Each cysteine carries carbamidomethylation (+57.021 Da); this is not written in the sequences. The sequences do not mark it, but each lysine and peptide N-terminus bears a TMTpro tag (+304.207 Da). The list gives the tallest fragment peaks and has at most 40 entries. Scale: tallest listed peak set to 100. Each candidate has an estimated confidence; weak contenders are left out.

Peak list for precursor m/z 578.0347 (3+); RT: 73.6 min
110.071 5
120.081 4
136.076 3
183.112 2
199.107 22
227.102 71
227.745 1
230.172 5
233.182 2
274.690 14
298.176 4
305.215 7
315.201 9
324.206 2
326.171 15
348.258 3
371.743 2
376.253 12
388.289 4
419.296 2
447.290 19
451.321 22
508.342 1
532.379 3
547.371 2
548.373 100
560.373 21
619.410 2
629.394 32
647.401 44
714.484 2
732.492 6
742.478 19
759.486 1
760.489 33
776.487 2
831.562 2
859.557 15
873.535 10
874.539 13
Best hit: AAISLVPEVPK
Confidence: almost certain
Mods: only the fixed ones | Molecular formula: C68[13C]14H140N14[15N]4O21 | Calculated monoisotopic mass: 1731.0792 Da | Intensity explained: 89% | Cleavages seen: 9 of 10 | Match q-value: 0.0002 | Observed mass: 1731.082 Da | Stretches of unproven order: E8-V9
Explained peaks: {"451.321": "y1", "548.373": "y2", "274.690": "y2++", "776.487": "y4", "873.535": "y5", "376.253": "b1", "447.290": "b2", "560.373": "b3", "647.401": "b4", "760.489": "b5", "859.557": "b6", "629.394": "b4-H2O", "742.478": "b5-H2O", "348.258": "a1", "419.296": "a2", "532.379": "a3", "619.410": "a4", "732.492": "a5", "831.562": "a6", "199.107": "int. PE-CO", "227.102": "int. PE", "326.171": "int. VPE", "305.215": "intact tag"}

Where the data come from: The sample was sourced from Homo sapiens. Sample details: material: cells. Proteins were cut into peptides with trypsin. Fragmentation = HCD.